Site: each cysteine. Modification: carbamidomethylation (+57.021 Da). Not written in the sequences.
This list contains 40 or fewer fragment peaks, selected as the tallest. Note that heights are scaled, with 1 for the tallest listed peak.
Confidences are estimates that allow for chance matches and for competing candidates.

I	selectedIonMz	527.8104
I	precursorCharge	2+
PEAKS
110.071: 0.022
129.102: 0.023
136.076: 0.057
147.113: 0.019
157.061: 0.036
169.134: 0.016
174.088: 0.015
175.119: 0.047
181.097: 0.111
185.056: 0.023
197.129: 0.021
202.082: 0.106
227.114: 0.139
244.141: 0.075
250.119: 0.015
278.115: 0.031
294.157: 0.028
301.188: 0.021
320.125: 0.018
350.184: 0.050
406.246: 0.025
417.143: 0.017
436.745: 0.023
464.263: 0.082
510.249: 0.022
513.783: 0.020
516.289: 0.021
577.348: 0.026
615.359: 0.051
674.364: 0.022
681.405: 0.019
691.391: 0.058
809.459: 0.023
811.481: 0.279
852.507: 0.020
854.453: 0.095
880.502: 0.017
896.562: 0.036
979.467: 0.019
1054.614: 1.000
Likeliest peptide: SRPVVAAQAR
Chance of being right: 99%
PTMs: none; Chemical formula: C44H79N17O13; Precursor error: +1.8 ppm; Protein: Nucleolar pre-ribosomal-associated protein 1 (Urb1, Q571H0); Location: 2017-2026
Marked peaks:
- 175.12: y1
- 227.11: b2-NH3
- 244.14: b2
- 406.25: y8²⁺
- 516.29: y5
- 615.36: y6
- 681.41: b7
- 809.46: b8
- 811.48: y8
- 852.51: a9
- 880.50: b9
- 1054.61: prec

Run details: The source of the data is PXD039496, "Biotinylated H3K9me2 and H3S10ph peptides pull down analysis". The sample was taken from Mus musculus. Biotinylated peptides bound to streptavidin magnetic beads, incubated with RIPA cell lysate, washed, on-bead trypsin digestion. Experimental condition: strain: EGFP-SSC cell line; material: spermatogonial stem cell lysate; time: 48 h differentiation co-culture; extract: biotin-streptavidin peptide pull-down, on-bead digest. For digestion, trypsin was used. The measurements were made on Orbitrap Fusion Lumos. Processing: isotope clusters collapsed and converted to charge 1; other peaks left as measured.